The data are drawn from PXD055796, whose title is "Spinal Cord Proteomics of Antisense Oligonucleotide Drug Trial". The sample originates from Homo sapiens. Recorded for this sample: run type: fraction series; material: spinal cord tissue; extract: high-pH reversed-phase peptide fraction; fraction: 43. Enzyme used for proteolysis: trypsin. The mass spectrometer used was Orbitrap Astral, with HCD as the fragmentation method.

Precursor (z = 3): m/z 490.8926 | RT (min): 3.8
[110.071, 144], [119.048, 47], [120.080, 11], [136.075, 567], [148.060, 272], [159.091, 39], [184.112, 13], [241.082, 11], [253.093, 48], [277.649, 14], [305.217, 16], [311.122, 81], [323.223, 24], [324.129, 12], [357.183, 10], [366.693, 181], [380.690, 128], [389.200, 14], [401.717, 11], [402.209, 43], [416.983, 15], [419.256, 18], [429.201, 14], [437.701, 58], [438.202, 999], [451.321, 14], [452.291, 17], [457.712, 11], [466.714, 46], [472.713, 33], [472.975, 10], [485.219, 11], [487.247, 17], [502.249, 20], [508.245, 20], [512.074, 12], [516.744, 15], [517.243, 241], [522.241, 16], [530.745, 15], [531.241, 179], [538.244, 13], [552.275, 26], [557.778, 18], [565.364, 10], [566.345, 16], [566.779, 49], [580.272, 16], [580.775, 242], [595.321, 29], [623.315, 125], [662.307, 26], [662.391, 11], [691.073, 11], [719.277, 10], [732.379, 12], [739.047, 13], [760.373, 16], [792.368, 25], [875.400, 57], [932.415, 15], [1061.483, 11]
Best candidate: [TMTpro]-SC[Carbamidomethyl]AHDWVYE
P(correct): 99%
Alternative assignments: none
Mods: a TMTpro tag on the N-terminus and carbamidomethylation on C2
Monoisotopic mass: 1469.6570 Da
Matched intensity: 72%
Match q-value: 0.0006
Neutral mass: 1469.656 Da
Order taken from the database: S1-C2
Matched peaks: 110.071 (immonium H) | 136.075 (immonium Y) | 148.060 (y1) | 159.091 (immonium W) | 253.093 (internal-HD) | 311.122 (y2) | 324.129 (internal-AHD) | 380.690 (b4 2+) | 429.201 (b5-H2O 2+) | 438.202 (b5 2+) | 485.219 (p-NH3 3+) | 522.241 (b6-H2O 2+) | 531.241 (b6 2+) | 552.275 (b2) | 580.775 (b7 2+) | 595.321 (a3) | 623.315 (b3) | 662.307 (b8 2+) | 732.379 (a4) | 760.373 (b4) | 875.400 (b5) | 1061.483 (b6)